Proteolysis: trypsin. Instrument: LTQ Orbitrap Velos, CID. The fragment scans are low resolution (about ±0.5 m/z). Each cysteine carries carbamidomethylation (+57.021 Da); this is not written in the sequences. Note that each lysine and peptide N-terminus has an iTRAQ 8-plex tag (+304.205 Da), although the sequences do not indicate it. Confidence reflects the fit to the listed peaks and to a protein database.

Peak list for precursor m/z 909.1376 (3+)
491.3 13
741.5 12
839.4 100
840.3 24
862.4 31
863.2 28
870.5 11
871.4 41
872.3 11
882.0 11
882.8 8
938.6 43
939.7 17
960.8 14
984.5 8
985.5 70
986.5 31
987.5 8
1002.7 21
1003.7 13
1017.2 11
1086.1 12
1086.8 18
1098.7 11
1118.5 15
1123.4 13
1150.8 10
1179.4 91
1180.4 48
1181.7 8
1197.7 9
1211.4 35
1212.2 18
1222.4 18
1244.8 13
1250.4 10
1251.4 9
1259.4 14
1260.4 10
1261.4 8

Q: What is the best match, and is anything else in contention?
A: GESYEDLVQRLEPVIM[+15.9949]ELER
Certainty: 0.99

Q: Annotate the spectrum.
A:
- b2, 491.3
- b4 or b10++, 741.5
- b12++, 862.4
- b5, 870.5
- y14++, 871.4
- b14++, 960.8
- b6, 985.5
- b6 isotope, 986.5
- y8, 1002.7
- y8 isotope, 1003.7
- b15++, 1017.2
- b7, 1098.7
- y18++, 1118.5
- b8, 1197.7
- b18++, 1211.4
- y10, 1244.8